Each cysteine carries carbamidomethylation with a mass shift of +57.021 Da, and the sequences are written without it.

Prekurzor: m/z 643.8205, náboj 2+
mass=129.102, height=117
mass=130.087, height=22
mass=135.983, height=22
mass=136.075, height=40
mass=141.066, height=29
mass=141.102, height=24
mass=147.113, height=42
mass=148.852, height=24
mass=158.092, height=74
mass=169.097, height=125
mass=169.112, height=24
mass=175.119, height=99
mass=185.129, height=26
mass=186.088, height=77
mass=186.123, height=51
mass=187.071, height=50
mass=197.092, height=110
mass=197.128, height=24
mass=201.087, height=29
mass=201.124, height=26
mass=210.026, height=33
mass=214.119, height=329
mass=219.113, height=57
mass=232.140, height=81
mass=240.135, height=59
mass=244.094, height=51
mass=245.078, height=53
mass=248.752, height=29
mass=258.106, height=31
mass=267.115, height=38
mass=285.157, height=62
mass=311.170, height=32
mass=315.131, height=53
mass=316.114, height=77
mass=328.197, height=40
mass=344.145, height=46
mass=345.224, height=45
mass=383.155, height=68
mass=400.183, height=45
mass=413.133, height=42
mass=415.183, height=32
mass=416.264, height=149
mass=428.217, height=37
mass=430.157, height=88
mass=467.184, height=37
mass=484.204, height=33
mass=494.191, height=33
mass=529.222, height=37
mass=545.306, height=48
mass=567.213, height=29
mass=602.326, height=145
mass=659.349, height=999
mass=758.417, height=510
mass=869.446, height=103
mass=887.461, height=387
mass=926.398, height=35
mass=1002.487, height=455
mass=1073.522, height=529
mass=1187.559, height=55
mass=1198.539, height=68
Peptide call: VNADEVGGEALGR (firm, 99%)
Chemical formula: C52H87N17O21 | Calculated mass: 1285.6262 Da | Precursor mass error: +0.2 ppm | Matched intensity: 82% | Backbone bonds with an ion: 12 of 12 | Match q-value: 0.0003
What each peak is: 175.119 -> y1+, 232.140 -> y2+, 345.224 -> y3+, 416.264 -> y4+, 545.306 -> y5+, 602.326 -> y6+, 659.349 -> y7+, 758.417 -> y8+, 887.461 -> y9+, 1002.487 -> y10+, 1073.522 -> y11+, 1187.559 -> y12+, 214.119 -> b2+, 285.157 -> b3+, 400.183 -> b4+, 529.222 -> b5+, 158.092 -> y1-NH3+, 328.197 -> y3-NH3+, 869.446 -> y9-H2O+, 197.092 -> b2-NH3+, 383.155 -> b4-NH3+, 186.123 -> a2+, 185.129 -> int(AL), 186.088 -> int(NA), 187.071 -> int(AD), 201.087 -> int(EA), 244.094 -> int(GGE), 245.078 -> int(DE), 258.106 -> int(GEA), 315.131 -> int(GGEA), 316.114 -> int(ADE), 344.145 -> int(DEV), 415.183 -> int(ADEV), 430.157 -> int(NADE)

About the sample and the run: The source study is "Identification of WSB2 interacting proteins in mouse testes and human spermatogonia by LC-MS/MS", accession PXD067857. Organisms in this study: Homo sapiens and Mus musculus. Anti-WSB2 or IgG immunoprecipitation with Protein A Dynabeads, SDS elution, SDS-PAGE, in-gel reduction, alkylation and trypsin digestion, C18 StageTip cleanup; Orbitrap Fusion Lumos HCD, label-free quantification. The sample: material: testis lysate; treatment: anti-WSB2 pull-down. Protein digestion was performed with trypsin. Tandem mass spectra were obtained on Orbitrap Fusion Lumos. The software merged each recognised isotope cluster into one peak at charge 1.